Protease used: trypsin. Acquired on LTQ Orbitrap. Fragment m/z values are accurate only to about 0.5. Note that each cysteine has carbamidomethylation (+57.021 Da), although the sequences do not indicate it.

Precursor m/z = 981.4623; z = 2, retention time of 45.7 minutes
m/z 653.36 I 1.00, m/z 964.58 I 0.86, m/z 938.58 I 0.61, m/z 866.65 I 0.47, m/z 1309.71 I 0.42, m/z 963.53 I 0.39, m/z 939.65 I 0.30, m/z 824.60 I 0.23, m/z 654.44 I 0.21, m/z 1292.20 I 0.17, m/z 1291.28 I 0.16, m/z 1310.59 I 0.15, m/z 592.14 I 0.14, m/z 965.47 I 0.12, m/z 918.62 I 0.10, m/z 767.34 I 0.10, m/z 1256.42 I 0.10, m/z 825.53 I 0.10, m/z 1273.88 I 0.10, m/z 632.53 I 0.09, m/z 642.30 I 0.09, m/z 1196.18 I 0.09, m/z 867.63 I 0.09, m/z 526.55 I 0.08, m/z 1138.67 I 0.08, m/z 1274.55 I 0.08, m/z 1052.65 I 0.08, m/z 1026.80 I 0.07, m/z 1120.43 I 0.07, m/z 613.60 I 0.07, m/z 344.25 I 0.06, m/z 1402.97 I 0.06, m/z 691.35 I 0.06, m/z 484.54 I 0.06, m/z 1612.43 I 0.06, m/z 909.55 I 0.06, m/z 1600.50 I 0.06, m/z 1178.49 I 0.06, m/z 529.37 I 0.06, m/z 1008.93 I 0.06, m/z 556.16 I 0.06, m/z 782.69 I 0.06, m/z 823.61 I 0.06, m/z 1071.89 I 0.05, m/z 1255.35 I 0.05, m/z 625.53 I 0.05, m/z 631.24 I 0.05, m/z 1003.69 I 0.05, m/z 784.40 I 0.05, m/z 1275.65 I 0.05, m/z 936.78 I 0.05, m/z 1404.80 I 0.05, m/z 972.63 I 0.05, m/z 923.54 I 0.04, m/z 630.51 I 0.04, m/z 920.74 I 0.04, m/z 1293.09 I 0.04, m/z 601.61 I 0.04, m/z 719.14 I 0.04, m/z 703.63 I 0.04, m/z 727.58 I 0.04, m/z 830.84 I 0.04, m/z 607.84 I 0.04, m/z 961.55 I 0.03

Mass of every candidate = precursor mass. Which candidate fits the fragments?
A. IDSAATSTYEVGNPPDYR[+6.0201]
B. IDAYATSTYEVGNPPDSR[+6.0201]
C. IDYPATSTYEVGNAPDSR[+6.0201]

Which one? A, IDSAATSTYEVGNPPDYR[+6.0201].

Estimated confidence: 99%
Labelled peaks: y2 = 344.25 | y5 = 653.36 | y5+i = 654.44 | y6 = 767.34 | y7 = 824.60 | y7+i = 825.53 | y8 = 923.54 | precursor-H2O^2 = 972.63 | y9 = 1052.65 | b11 = 1138.67 | b13 = 1309.71 | b13+i = 1310.59